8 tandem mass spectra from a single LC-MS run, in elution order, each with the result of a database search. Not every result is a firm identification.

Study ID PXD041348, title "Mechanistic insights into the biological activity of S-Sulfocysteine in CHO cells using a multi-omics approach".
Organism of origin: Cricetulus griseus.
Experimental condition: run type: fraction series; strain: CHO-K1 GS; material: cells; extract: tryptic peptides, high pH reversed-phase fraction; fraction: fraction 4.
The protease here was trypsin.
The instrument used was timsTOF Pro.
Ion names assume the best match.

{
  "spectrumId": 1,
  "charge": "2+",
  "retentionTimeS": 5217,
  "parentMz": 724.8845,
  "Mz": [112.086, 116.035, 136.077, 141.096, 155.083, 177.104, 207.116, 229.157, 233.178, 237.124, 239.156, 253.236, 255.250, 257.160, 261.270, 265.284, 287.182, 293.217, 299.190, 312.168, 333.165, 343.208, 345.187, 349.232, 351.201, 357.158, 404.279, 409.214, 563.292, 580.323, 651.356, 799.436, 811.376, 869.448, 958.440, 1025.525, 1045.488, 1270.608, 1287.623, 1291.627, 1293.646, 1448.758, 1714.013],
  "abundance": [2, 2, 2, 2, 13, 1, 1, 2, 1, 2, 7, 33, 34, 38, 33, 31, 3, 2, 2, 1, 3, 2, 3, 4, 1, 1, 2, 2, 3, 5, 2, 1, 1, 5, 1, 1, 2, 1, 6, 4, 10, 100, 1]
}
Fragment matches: 580.323 y6, 651.356 y7, 811.376 y8, 958.440 y9, 1045.488 y10, 404.279 b1, 869.448 b5, 312.168 y3-17, 409.214 y4-17, 563.292 y6-17, 1448.758 precursor, 112.086 R-17 immonium
Candidate: [TMTpro]-VSFC[Carbamidomethyl]APGPPGR, probability 90%
Calculated mass: 1447.7567 Da

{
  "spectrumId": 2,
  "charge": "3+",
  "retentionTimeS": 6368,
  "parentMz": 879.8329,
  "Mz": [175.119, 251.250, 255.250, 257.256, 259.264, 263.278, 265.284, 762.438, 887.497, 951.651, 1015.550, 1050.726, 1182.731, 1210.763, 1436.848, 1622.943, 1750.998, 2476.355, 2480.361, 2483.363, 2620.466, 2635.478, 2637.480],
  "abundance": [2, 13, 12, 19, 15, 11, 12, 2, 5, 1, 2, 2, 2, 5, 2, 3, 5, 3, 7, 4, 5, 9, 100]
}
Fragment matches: 175.119 y1, 887.497 y8, 1015.550 y9, 951.651 b3, 1050.726 b4, 1210.763 b5, 1436.848 b7, 762.438 b8^2, 1622.943 b9, 1750.998 b10, 2637.480 precursor
Candidate: [TMTpro]-K[TMTpro]LTVC[Carbamidomethyl]PESVQPLSSQSLR, probability 90%
Calculated mass: 2636.4817 Da

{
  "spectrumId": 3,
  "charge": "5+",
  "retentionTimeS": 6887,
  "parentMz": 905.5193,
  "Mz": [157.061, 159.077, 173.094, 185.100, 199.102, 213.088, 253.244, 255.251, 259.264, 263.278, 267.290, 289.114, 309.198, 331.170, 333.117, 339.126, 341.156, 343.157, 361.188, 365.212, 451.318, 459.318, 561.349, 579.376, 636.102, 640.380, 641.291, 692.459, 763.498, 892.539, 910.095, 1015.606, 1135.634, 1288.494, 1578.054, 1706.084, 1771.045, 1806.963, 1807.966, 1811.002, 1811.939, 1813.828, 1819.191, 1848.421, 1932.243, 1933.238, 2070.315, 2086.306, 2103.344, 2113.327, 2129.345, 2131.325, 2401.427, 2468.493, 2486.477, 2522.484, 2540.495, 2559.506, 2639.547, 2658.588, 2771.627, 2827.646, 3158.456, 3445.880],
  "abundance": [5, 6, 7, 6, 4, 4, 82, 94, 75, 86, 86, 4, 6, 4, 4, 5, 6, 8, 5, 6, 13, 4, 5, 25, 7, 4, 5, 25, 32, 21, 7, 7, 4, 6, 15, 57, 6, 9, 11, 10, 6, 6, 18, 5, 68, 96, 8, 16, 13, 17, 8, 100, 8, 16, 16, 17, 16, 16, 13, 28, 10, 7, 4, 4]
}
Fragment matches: 451.318 y1, 579.376 y2, 692.459 y3, 763.498 y4, 892.539 y5, 1578.054 b6, 1706.084 b7, 1819.191 b8, 910.095 b8^2, 1933.238 b9, 2131.325 b11, 2771.627 b18, 1135.634 b25^3, 2113.327 b11-18, 2540.495 b16-18, 2639.547 b17-18, 1807.966 b27-17^2, 2103.344 a11
Candidate: [TMTpro]-K[TMTpro]K[TMTpro]PTPIQLNPTPDGSAVNGTSSAETNLEALQK[TMTpro], probability 90%
Calculated mass: 4522.5389 Da
Protein: Dual specificity mitogen-activated protein kinase kinase 1 (MAP2K1, Q63980)

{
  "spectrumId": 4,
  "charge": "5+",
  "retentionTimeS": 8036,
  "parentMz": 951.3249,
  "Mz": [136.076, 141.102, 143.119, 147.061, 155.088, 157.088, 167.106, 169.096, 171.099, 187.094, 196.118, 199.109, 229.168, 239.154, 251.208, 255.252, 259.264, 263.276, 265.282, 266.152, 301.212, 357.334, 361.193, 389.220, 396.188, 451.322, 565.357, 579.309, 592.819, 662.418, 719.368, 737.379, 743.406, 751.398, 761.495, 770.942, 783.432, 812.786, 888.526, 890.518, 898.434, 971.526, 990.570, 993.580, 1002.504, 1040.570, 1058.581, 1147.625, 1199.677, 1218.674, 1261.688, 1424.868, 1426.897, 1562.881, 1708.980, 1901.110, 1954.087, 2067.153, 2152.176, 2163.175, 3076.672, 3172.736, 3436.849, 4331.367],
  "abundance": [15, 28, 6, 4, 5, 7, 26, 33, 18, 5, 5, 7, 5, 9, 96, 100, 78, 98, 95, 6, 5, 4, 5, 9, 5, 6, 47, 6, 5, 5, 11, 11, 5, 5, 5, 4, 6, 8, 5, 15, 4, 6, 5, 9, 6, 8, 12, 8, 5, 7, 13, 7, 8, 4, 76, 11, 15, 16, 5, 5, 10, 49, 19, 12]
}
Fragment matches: 451.322 y1, 783.432 y4, 993.580 y6, 770.942 y8^2, 1708.980 y10, 890.518 y11^2, 1954.087 y13, 1218.674 y18^2, 812.786 y18^3, 3172.736 y26, 565.357 b2, 662.418 b3, 888.526 b5, 1147.625 b8, 1058.581 b7-18, 1562.881 b13-18, 266.152 internal PAP, 579.309 internal PPPSVT
Candidate: [TMTpro]-IFPPETSAPAPPAPPPSVTSAPTAVNSSAPADK[TMTpro]PLSNMK[TMTpro], probability 90%
Calculated mass: 4751.5666 Da

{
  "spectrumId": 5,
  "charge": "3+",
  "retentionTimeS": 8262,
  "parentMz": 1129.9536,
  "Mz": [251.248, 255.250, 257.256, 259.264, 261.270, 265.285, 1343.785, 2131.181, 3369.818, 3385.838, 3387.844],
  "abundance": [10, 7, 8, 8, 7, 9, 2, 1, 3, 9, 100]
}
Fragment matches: 1343.785 b7, 3387.844 precursor
Candidate: [TMTpro]-AVTGYK[TMTpro]DPYTGEQISLFQAMQK[TMTpro], probability 60%; else something unlisted, probability 40%

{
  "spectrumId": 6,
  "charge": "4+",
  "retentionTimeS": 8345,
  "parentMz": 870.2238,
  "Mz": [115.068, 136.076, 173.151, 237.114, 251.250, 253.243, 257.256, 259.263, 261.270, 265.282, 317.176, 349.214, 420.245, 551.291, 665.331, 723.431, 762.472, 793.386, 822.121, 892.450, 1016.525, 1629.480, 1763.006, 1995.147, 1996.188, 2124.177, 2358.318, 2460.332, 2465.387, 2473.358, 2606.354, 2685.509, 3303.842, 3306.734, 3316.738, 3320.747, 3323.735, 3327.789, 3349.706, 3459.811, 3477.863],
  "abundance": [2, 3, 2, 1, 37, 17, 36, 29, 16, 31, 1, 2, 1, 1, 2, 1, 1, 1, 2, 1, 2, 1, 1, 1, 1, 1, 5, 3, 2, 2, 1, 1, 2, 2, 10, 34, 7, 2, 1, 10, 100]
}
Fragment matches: 1016.525 y8, 1995.147 y11, 2124.177 y12, 2358.318 y14, 2473.358 y15, 2685.509 y17, 420.245 b1, 551.291 b2, 665.331 b3, 793.386 b4, 892.450 b5, 3477.863 precursor, 136.076 Y immonium
Candidate: [TMTpro]-DMNQVLDAYENK[TMTpro]K[TMTpro]PFYLYTGR, probability 90%
Calculated mass: 3476.8584 Da
Protein: Tryptophan--tRNA ligase, cytoplasmic (Wars1, A0A8C2MNR7)

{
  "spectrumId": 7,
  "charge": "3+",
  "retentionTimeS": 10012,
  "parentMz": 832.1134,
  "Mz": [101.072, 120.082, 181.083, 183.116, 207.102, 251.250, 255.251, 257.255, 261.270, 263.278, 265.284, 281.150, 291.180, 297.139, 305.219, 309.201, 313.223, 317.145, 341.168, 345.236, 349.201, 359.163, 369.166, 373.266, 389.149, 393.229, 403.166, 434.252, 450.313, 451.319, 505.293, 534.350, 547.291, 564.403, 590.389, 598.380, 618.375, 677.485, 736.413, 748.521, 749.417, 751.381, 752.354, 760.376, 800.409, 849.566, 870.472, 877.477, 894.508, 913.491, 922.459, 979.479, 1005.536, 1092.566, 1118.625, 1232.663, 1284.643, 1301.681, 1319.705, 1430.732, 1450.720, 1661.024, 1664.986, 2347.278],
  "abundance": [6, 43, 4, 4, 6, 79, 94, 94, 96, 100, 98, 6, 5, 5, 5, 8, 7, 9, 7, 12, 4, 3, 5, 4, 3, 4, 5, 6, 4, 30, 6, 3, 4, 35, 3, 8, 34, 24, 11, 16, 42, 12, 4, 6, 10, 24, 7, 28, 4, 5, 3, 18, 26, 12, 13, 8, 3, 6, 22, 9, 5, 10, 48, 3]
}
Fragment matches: 451.319 y1, 800.409 y4, 913.491 y5, 434.252 b1, 752.354 b4, 922.459 b6, 979.479 b7, 1092.566 b8, 736.413 y4-64, 749.417 y10-18^2, 1450.720 b11-18, 101.072 Q immonium, 120.082 F immonium
Candidate: [TMTpro]-EC[Carbamidomethyl]SALGGLFQTIISDM[Oxidation]K[TMTpro], probability 90%
Calculated mass: 2493.3104 Da
Protein: Protein MTSS 1 isoform X8 (Mtss1, A0A9J7K083)

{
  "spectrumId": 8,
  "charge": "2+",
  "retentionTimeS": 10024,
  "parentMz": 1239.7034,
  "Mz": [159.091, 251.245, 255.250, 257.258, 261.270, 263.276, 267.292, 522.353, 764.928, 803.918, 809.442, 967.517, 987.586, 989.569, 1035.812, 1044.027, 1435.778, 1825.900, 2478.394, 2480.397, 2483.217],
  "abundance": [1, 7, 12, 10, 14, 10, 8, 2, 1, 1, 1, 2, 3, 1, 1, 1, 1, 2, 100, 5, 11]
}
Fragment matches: 522.353 y2, 987.586 y7, 2478.394 precursor
Candidate: [TMTpro]-AC[Carbamidomethyl]EGLMLLVSLPEPAAAK[TMTpro], probability 60%; else something unlisted, probability 40%